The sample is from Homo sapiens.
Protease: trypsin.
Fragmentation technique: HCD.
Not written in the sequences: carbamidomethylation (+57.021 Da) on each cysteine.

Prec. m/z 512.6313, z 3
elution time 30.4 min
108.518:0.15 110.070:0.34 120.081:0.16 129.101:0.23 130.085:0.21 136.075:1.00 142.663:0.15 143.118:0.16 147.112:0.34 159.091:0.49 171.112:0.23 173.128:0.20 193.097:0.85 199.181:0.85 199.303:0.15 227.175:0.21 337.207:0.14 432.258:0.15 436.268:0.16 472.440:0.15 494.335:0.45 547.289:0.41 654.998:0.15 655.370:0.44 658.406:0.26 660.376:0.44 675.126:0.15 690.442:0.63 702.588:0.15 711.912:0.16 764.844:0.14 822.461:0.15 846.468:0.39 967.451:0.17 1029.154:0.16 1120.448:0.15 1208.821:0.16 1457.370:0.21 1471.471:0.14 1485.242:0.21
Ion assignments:
| m/z | ion |
|---|---|
| 147.11 | y1+ |
| 432.26 | y3+ |
| 547.29 | y4+ |
| 660.38 | y5+ |
| 846.47 | y6+ |
| 655.37 | y10++ |
| 711.91 | y11++ |
| 227.18 | b2+ |
| 690.44 | b6+ |
| 130.09 | y1-NH3+ |
| 337.21 | b6-NH3++ |
| 199.18 | a2+ |
| 143.12 | internal-IG-CO |
| 171.11 | internal-IG |
| 110.07 | Imm-H |
| 159.09 | Imm-W |
Suggested sequence: IIGRLHWIDREK (0.99)
Molecular formula: C70H114N22O17; Explained intensity: 49%; Cleavages seen: 7 of 11; From protein: Geranylgeranyl transferase type-2 subunit beta (RABGGTB, P53611); Protein's organism: Homo sapiens